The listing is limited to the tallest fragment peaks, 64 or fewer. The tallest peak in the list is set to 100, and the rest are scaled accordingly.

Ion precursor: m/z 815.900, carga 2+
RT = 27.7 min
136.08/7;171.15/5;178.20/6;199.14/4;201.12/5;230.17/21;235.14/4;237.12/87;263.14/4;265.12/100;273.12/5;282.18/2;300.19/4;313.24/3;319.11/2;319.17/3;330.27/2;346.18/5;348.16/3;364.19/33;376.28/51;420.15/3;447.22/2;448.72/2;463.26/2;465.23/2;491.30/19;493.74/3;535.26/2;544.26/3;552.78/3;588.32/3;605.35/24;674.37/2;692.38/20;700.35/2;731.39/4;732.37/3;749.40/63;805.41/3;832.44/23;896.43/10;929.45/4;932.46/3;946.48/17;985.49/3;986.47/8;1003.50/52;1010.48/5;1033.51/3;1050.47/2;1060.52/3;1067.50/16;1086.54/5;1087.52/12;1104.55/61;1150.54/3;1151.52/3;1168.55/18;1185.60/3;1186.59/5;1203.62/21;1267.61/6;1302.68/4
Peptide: TYVVTGNM(ox)GSNDK(tmt), probability 99%
PTMs: oxidation on M8 and a TMT 6/10/11-plex tag on K13
Formula: C65[13C]4H112N17[15N]O25S
Monoisotopic mass: 1629.7871 Da
Source protein: Desmoglein-1 (DSG1, Q02413)
Residues: 391-403
Fragment annotation:
mz,ion
136.08,immonium Y
171.15,int(VV-CO)
199.14,int(VV)
201.12,int(VT)
230.17,cleaved tag
235.14,int(YV-CO)
237.12,a2
263.14,int(YV)
265.12,b2
273.12,int(TGN)
282.18,int(VVT-H2O)
300.19,int(VVT)
319.11,int(GNM(ox))
346.18,b3-H2O
364.19,b3
376.28,y1
420.15,int(TGNM(ox))
448.72,y6^2
463.26,b4
491.30,y2
588.32,y3-NH3
605.35,y3
674.37,y4-H2O
692.38,y4
731.39,y5-H2O
732.37,y5-NH3
749.40,y5
832.44,y6-CH4SO
896.43,y6
946.48,y7-CH4SO
1003.50,y8-CH4SO
1010.48,y7
1050.47,y8-NH3
1067.50,y8
1104.55,y9-CH4SO
1150.54,y9-H2O
1151.52,y9-NH3
1168.55,y9
1203.62,y10-CH4SO
1267.61,y10
1302.68,y11-CH4SO

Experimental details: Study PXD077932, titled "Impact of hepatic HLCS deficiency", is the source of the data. The specimen is from Mus musculus. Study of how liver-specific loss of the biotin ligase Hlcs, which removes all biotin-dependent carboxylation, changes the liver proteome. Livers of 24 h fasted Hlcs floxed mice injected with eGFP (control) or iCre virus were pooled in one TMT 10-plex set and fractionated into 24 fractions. The sample: run type: fraction series; material: liver; genotype: Hlcs floxed; time: 24 h fasted; tmt mix: eGFP-injected control and iCre-injected Hlcs liver knockout; fraction: 8. Peptides were generated by digestion with trypsin. Run on Orbitrap Fusion Lumos, fragmented with HCD.